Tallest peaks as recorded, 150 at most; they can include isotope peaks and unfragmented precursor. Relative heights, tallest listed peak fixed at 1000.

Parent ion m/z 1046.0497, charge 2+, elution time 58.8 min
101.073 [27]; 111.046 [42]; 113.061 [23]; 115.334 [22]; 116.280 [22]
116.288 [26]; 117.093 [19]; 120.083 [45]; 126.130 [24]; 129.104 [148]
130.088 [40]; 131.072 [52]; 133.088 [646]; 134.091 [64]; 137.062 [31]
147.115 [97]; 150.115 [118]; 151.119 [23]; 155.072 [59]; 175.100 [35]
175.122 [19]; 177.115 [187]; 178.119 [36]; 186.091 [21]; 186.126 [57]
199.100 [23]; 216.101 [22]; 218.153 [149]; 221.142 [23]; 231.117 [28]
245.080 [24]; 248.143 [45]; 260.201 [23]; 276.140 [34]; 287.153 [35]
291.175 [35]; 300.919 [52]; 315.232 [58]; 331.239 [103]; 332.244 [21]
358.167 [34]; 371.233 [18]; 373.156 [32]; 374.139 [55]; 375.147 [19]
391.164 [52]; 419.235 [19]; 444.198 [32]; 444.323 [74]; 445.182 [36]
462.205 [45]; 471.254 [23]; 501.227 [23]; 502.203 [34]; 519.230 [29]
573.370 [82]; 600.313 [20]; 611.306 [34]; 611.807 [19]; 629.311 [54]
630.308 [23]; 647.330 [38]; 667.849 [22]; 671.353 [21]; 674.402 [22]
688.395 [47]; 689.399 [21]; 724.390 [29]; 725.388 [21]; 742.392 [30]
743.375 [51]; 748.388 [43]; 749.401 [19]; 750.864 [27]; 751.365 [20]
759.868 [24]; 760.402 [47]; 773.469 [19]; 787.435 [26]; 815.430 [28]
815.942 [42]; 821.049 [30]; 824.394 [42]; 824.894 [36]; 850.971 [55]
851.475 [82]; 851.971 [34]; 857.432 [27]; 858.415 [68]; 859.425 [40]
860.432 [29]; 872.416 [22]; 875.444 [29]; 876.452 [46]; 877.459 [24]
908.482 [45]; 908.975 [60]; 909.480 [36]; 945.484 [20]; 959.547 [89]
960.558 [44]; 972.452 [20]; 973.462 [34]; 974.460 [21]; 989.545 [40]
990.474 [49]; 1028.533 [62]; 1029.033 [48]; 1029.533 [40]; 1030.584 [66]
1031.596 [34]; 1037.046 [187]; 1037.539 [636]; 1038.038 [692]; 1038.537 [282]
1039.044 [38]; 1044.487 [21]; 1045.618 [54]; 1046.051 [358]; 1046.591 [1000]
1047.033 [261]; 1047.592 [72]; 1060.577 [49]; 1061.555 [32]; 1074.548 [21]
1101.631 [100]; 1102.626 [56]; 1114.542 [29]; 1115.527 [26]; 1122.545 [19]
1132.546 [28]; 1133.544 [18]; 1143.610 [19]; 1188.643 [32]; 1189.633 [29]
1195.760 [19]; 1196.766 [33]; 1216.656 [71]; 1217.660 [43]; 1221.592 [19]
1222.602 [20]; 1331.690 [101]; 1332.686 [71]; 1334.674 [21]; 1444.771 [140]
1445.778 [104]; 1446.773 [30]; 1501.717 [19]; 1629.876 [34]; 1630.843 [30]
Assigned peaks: a1 = 101.073 | immonium F = 120.083 | y1-18 = 129.104 | y1-17 = 130.088 | y1 = 147.115 | GK internal = 186.126 | y2 = 218.153 | DE internal = 245.080 | a2 = 248.143 | b2 = 276.140 | y3 = 331.239 | y3+i = 332.244 | IDE internal = 358.167 | b3-18 = 373.156 | b3-17 = 374.139 | b3 = 391.164 | b4-18 = 444.198 | y4 = 444.323 | b4-17 = 445.182 | b4 = 462.205 | IDEL internal = 471.254 | b5-17 = 502.203 | b5 = 519.230 | y5 = 573.370 | y12-17^2 = 600.313 | b6-18 = 629.311 | b6-18+i = 630.308 | b6 = 647.330 | y6 = 688.395 | y6+i = 689.399 | b7-18 = 742.392 | b7-17 = 743.375 | b15-18^2 = 750.864 | b15-18^2+i = 751.365 | b15^2 = 759.868 | b7 = 760.402 | b16^2 = 824.394 | b16^2+i = 824.894 | y17^2 = 850.971 | y17^2+i = 851.475 | y17^2+2i = 851.971 | b8-18 = 857.432 | b8-17 = 858.415 | b8-17+i = 859.425 | b8-17+2i = 860.432 | b17-17^2 = 872.416 | b8 = 875.444 | y18^2 = 908.482 | y9 = 959.547 | y9+i = 960.558 | b9-18 = 972.452 | b9 = 990.474 | y10 = 1030.584 | y10+i = 1031.596 | parent-18^2 = 1037.046 | parent-17^2 = 1037.539 | parent-17^2+i = 1038.038 | parent-17^2+2i = 1038.537 | parent-17^2+3i = 1039.044 | parent^2 = 1046.051 | y11 = 1101.631 | y11+i = 1102.626 | b11-18 = 1114.542 | b11-17 = 1115.527 | b11 = 1132.546 | b11+i = 1133.544 | y12 = 1216.656 | y12+i = 1217.660 | y13 = 1331.690 | y13+i = 1332.686 | y14 = 1444.771 | y14+i = 1445.778 | y14+2i = 1446.773 | b15-17 = 1501.717 | y16 = 1629.876
Candidate peptides:
1. QFDAGKLDDAAGTIDELLAK, 99%
Elemental formula: C91H147N23O33 | Mass error: +15.1 ppm | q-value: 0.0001 | Stretches of unproven order: Q1-F2, G12-I14

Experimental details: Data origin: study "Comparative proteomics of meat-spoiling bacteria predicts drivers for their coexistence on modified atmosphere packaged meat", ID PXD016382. Conditions of this sample: material: bacterial cells; medium: meat simulation medium; time: exponential growth phase. Proteolytic enzyme: trypsin. Measured on Q Exactive HF-X (HCD).